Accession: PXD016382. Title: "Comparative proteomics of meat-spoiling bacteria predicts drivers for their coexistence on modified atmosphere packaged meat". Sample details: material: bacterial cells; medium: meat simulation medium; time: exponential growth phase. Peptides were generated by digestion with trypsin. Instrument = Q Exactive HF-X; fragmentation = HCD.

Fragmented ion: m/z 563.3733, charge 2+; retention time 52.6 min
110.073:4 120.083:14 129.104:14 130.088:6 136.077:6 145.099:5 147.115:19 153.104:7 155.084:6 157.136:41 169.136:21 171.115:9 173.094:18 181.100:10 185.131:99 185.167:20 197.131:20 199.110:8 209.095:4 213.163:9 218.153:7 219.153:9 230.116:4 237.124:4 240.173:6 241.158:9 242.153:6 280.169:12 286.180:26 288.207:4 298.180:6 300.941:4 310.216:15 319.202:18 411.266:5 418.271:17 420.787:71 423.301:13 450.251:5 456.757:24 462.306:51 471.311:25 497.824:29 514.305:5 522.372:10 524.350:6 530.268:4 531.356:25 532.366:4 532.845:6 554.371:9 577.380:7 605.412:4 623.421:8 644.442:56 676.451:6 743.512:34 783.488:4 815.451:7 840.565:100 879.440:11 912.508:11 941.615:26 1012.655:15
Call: IATPVLLVTAK
Match probability: 0.99
Monoisotopic mass: 1124.7169 Da; Explained intensity: 83%; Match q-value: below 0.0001; Neutral mass: 1124.732 Da; Order not fixed by the main ion series: none
Labelled peaks: 129.104 y1-H2O, 130.088 y1-NH3, 145.099 internal-AT-CO, 147.115 y1, 155.084 internal-AT-H2O, 157.136 a2, 169.136 internal-PV-CO, 171.115 internal-TP-CO, 173.094 internal-AT, 181.100 internal-TP-H2O, 185.131 b2, 185.167 internal-VL-CO, 197.131 internal-PV, 199.110 internal-TP, 213.163 internal-VL, 218.153 y2, 280.169 internal-TPV-H2O, 286.180 b3, 298.180 internal-TPV, 310.216 internal-PVL, 319.202 y3, 411.266 internal-TPVL, 418.271 y4, 420.787 y8 2+, 423.301 internal-PVLL, 462.306 y9-H2O 2+, 471.311 y9 2+, 497.824 y10-H2O 2+, 522.372 internal-PVLLV, 531.356 y5, 554.371 prec-H2O 2+, 577.380 b6-H2O, 623.421 internal-PVLLVT, 644.442 y6, 743.512 y7, 840.565 y8, 941.615 y9, 1012.655 y10